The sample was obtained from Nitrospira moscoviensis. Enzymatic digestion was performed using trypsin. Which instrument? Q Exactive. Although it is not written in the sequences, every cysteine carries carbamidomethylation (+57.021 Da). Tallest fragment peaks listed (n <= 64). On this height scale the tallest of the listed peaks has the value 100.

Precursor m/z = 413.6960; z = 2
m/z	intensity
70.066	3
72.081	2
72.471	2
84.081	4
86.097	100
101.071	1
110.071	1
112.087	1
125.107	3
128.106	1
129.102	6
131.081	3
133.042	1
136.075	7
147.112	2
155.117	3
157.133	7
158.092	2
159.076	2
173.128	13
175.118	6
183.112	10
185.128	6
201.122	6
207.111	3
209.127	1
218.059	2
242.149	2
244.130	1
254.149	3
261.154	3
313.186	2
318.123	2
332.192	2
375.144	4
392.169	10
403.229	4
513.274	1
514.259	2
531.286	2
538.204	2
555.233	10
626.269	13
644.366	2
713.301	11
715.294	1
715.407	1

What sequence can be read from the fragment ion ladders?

With a charge of 2+, the precursor at m/z 413.6960 amounts to 825.377 Da as a neutral molecule.

y-ion ladder, read starting at the C-terminus, from H2O plus a proton (19.018):
y1 175.118: +156.100 = R
y3 392.169: +217.051 = maybe C(+57.02) + G; order not shown
y4 555.233: +163.064 = Y
y5 626.269: +71.036 = A
y6 713.301: +87.032 = S
From the last y ion to the whole peptide (MH+): 113.08 = L/I

Partial sequence: LSAY[217.051 Da]R. L = Leu or Ile.

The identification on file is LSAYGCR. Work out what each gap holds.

The gap of 217.051 is GC[Carbamidomethyl], calculated 217.052.
The whole peptide comes to 825.380 Da, against 825.377 measured.

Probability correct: 0.99
Fragment ions: 86.097 imm L/I | 112.087 imm R-NH3 | 131.081 int(SA-CO) | 133.042 imm C(cam) | 136.075 imm Y | 158.092 y1-NH3 | 159.076 int(SA) | 173.128 a2 | 175.118 y1 | 183.112 b2-H2O | 201.122 b2 | 218.059 int(GC) | 254.149 b3-H2O | 318.123 y2-NH3 | 375.144 y3-NH3 | 392.169 y3 | 538.204 y4-NH3 | 555.233 y4 | 626.269 y5 | 713.301 y6